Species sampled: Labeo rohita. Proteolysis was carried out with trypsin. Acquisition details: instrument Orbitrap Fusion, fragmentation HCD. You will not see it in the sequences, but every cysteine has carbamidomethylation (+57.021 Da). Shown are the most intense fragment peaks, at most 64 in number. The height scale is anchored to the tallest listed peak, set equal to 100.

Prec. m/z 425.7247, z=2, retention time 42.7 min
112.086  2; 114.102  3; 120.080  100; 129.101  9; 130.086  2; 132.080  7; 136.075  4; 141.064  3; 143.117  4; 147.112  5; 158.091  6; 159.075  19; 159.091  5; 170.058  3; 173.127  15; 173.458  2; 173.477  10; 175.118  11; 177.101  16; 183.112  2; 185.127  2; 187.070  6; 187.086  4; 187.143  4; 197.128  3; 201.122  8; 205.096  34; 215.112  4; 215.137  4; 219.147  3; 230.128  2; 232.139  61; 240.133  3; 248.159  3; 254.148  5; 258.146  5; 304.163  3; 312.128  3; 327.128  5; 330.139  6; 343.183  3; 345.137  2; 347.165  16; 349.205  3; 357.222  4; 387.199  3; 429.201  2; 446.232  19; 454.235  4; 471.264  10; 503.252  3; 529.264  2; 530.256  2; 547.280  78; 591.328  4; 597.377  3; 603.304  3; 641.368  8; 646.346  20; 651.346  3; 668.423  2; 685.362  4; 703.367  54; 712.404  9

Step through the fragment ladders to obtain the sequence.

A neutral mass of 849.435 Da follows from the precursor at m/z 425.7247 with charge 2+.

y series, read from the C-terminus, beginning at water plus a proton (19.018):
y1 175.118: +156.100 = R
y2 232.139: +57.021 = G
y3 347.165: +115.026 = D
y4 446.232: +99.067 = V
y5 547.280: +101.048 = T
y6 646.346: +99.066 = V
y7 703.367: +57.021 = G
Gap from the last y ion to MH+: 147.08 = F

Beginning at a proton (1.007), read the b ions from the N-terminus:
b2 205.096: +204.089 = a gap, perhaps F + G
b3 304.163: +99.067 = V

This spectrum was matched to FGVTVDGR, which has a computed mass of 849.434 Da.

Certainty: secure
Annotated peaks:
immonium F	120.08
y5	547.28
y2	232.14
y7	703.37
b2	205.10
y6	646.35
y4	446.23
y3	347.17
a2	177.10
VT-CO internal	173.13
y1	175.12
VT internal	201.12
y1-NH3	158.09
y3-NH3	330.14
b2-H2O	187.09
y2-NH3	215.11
y7-H2O	685.36
b4-H2O	387.20
b3	304.16
y7-H2O^2	343.18
y5-NH3	530.26
y4-NH3	429.20
VT-H2O internal	183.11
immonium R-NH3	112.09
y5-H2O	529.26